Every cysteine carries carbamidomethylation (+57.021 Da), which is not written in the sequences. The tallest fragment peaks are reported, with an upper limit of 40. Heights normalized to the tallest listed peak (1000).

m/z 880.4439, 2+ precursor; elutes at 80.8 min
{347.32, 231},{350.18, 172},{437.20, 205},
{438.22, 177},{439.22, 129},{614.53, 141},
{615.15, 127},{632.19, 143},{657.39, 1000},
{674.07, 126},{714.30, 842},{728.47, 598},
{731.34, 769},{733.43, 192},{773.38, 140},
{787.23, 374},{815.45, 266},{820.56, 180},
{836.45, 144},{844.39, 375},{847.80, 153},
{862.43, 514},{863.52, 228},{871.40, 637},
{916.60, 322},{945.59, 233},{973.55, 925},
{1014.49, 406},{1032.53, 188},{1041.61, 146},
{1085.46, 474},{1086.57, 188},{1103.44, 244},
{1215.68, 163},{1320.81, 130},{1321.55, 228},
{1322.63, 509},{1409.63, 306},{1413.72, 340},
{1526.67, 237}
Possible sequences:
#1 DVVCAELGTSAPNVISK - 99%
Elemental formula: C74H126N20O27S
Precursor mass error: -5.1 ppm
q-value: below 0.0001
Protein match: Chromatin-remodeling complex ATPase (AB1Y20_006563, A0AB34IYG2)
Organism: Prymnesium parvum
Observed mass: 1758.873 Da
Assignments: 657.39 y6, 973.55 y10, 871.40 precursor-H2O++, 728.47 y7, 1085.46 b11-H2O, 1014.49 b10-H2O, 844.39 b8, 787.23 b7, 1413.72 b14, 916.60 y9, 815.45 y8, 1103.44 b11, 1526.67 b15, 945.59 b9, 347.32 y3, 1032.53 b10, 1215.68 y12, 773.38 y15++, 674.07 b6

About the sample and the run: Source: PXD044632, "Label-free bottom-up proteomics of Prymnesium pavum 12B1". The origin of the sample is Prymnesium parvum. Protease: trypsin. Run on Orbitrap Fusion, fragmented with CID. Expect fragment mass errors of up to 0.5 m/z.